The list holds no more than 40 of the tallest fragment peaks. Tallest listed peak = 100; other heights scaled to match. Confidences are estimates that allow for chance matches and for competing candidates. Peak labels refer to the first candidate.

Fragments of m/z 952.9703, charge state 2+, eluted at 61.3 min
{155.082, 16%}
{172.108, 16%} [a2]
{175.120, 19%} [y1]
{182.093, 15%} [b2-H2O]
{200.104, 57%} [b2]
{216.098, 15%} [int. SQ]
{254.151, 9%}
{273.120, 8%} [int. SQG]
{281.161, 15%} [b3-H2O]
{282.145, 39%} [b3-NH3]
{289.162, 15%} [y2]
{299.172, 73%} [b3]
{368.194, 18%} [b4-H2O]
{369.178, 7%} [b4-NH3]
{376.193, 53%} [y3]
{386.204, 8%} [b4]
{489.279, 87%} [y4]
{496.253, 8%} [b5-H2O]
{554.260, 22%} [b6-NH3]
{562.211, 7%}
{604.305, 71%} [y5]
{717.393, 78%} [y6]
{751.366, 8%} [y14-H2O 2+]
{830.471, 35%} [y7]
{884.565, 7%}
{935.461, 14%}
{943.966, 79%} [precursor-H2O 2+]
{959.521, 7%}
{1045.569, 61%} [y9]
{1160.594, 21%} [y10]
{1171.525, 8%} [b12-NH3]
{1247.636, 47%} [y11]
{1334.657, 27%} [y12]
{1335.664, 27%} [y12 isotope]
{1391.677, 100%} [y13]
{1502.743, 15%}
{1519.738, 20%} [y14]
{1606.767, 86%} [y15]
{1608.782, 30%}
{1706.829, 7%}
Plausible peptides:
- QAVSQGSSDSQILDLSNR, 0.99
Mods: none | Molecular formula: C76H129N25O32 | Calculated mass: 1903.9235 Da | Share of listed intensity explained: 91% | Protein: Poly [ADP-ribose] polymerase 1 (PARP1, P09874)

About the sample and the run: The sample derives from Homo sapiens. Recorded for this sample: treatment: SP1 motif DNA; method: label-free. Ions fragmented via HCD.